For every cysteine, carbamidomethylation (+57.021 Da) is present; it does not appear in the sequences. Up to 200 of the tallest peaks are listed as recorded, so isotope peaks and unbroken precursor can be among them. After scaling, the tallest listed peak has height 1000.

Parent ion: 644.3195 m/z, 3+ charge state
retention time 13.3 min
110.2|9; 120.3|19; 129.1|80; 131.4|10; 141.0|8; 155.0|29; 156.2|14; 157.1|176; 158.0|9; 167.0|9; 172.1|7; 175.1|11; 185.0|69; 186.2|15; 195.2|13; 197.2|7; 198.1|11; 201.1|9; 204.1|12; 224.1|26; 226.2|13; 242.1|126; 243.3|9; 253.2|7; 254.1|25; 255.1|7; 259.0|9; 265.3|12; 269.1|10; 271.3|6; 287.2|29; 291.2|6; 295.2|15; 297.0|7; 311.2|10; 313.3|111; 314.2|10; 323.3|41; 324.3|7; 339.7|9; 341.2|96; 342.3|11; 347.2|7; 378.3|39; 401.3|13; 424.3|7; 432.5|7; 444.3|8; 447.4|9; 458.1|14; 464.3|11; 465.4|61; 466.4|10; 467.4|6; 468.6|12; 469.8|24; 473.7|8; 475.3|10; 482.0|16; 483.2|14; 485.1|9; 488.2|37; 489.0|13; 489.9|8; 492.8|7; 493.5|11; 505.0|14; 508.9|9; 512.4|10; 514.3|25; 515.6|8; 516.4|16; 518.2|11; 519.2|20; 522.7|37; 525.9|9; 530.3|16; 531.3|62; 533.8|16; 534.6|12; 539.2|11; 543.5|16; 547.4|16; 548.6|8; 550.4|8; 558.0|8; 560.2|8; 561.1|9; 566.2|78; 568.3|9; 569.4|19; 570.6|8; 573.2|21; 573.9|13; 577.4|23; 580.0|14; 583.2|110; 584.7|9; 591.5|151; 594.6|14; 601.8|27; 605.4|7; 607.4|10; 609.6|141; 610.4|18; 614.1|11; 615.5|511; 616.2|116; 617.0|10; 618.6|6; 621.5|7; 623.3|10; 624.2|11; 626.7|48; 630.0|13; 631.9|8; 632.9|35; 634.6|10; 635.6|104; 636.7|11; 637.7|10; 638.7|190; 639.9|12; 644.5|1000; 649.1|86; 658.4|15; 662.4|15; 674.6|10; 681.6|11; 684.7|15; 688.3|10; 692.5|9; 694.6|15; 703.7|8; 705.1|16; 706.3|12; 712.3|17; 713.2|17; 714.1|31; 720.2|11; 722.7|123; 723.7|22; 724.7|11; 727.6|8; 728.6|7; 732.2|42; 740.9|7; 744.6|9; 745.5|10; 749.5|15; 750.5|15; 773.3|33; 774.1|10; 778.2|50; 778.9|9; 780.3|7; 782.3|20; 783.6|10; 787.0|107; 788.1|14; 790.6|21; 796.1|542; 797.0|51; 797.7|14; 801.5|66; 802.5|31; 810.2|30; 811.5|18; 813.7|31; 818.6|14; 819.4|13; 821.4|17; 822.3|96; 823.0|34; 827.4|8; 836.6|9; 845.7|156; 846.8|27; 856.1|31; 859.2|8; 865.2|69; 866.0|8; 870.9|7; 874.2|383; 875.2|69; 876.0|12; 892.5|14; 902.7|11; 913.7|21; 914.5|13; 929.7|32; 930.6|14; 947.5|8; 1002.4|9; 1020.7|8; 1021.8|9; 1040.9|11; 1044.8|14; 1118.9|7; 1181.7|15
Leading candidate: SPGVFFDHDKGKTHSSGK
Conf.: very strong
PTMs: none; Formula: C85H127N25O27; Calculated mass: 1929.9333 Da; Matched intensity: 48%; From protein: DNA-directed RNA polymerase subunit beta (rpoB, A9W8N8); Species: Methylorubrum extorquens; Precursor neutral mass: 1929.937 Da
What each peak is:
796.1,y14²⁺
615.5,y17³⁺
874.2,y16²⁺
638.7,precursor-H2O³⁺
157.1,a2
845.7,y15²⁺
591.5,y11²⁺
242.1,b3
722.7,y13²⁺
616.2,y6
313.3,a4
583.2,y16³⁺
787.0,y14-H2O²⁺
341.2,b4
649.1,y12²⁺
129.1,y1-H2O
566.2,b10²⁺
185.0,b2
801.5,y8
531.3,y14³⁺
465.4,y9²⁺
488.2,b5
802.5,y8+i
224.1,b3-H2O
1181.7,y11
658.4,b12²⁺
489.0,b5+i
204.1,y2
617.0,y6+i

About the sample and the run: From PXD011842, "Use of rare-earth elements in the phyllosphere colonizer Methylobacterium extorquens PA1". Taxonomy: Methylorubrum extorquens PA1. Recorded for this sample: strain: PA1; material: bacterial cells. The sample was digested using trypsin. Fragmentation was carried out by HCD, with Orbitrap Fusion as the instrument. Fragments were measured at unit resolution, so match them within 0.5 m/z.